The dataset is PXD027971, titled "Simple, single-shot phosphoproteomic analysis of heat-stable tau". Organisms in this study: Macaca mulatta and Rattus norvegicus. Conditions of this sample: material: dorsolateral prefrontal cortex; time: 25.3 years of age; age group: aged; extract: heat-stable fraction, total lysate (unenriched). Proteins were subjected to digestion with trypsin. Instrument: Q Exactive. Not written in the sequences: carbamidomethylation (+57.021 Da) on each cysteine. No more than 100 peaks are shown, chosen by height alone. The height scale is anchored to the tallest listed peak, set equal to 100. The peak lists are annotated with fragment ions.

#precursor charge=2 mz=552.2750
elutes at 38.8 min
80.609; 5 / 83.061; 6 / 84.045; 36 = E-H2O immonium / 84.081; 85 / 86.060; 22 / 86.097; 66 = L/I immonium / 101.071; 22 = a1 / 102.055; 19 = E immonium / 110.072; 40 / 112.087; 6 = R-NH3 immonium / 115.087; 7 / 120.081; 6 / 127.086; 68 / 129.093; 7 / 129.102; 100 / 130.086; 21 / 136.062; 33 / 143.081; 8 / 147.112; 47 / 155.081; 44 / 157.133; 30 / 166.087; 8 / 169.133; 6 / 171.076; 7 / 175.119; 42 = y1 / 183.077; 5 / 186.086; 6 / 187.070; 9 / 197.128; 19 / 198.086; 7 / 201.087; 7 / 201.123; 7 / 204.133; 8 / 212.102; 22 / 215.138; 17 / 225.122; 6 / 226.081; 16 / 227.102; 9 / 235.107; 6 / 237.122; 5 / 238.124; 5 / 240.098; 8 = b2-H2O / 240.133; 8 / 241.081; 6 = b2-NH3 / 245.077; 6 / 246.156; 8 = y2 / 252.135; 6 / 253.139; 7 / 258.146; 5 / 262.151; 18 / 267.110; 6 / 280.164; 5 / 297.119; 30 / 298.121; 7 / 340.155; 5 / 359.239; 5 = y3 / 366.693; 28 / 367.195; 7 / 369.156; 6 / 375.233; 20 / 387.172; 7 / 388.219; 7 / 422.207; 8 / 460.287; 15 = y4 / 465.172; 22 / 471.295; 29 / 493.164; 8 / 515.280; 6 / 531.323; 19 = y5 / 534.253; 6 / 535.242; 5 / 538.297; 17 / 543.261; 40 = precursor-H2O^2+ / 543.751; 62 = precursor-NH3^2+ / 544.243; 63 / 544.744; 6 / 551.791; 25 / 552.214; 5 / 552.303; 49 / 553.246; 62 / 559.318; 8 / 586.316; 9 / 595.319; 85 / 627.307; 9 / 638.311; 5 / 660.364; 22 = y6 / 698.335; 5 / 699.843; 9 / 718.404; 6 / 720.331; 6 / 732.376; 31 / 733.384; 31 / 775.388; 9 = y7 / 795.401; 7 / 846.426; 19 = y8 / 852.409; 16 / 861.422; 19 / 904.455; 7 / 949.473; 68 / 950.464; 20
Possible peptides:
1. QEADEATLAR (0.90)
Elemental formula: C44H74N14O19; Calculated mass: 1102.5255 Da; Mass error: +9.0 ppm; Explained intensity: 21%; Bond coverage: 8 of 9; Order taken from the database: Q1-E2